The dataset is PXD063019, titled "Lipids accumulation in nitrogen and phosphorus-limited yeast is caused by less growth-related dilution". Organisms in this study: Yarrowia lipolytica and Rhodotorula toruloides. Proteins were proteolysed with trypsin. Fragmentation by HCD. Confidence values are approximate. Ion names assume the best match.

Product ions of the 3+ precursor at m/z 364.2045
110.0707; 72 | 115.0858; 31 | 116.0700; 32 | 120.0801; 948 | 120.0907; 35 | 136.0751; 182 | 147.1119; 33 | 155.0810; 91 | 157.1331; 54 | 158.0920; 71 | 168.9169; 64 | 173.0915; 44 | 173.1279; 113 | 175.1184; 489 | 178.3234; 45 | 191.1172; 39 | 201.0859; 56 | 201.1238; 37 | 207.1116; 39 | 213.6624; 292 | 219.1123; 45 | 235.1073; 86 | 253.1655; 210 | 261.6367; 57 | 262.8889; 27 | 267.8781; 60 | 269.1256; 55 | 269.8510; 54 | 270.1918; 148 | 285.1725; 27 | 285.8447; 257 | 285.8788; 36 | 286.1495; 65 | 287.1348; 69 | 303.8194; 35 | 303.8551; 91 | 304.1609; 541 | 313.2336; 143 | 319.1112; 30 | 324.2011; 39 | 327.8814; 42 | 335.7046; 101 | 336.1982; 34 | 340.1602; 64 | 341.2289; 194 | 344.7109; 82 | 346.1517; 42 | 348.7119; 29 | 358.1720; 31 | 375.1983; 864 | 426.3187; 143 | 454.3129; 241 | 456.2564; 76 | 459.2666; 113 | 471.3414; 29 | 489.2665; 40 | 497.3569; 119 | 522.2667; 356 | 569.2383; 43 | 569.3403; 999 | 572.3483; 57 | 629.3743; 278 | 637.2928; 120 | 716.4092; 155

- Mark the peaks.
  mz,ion
175.1184,y1+
304.1609,y2+
375.1983,y3+
522.2667,y4+
261.6367,y4++
637.2928,y5+
270.1918,b2+
341.2289,b3+
454.3129,b4+
569.3403,b5+
285.1725,b5++
716.4092,b6+
158.0920,y1-NH3+
286.1495,y2-H2O+
287.1348,y2-NH3+
358.1720,y3-NH3+
253.1655,b2-NH3+
324.2011,b3-NH3+
313.2336,a3+
426.3187,a4+
173.0915,internal AE-CO
191.1172,internal FA-CO
201.0859,internal AE
219.1123,internal FA
456.2564,internal RALD
120.0801,imm(F)

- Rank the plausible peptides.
  LRALDFAER
Match confidence: very strong, 99%

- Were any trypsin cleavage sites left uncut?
  1; cleavage was missed after R2.

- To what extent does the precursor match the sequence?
  Against the calculated m/z of 364.2050, the error is -1.3 ppm.

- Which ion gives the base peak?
  m/z 569.3403 is labelled b5+, which refers to the first 5 residues (LRALD), charge 1+.

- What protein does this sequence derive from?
  60S ribosomal protein L2 (FGENESH: predicted gene_1.22, A0A061BIG9, Rhodotorula toruloides), residues 28 to 36.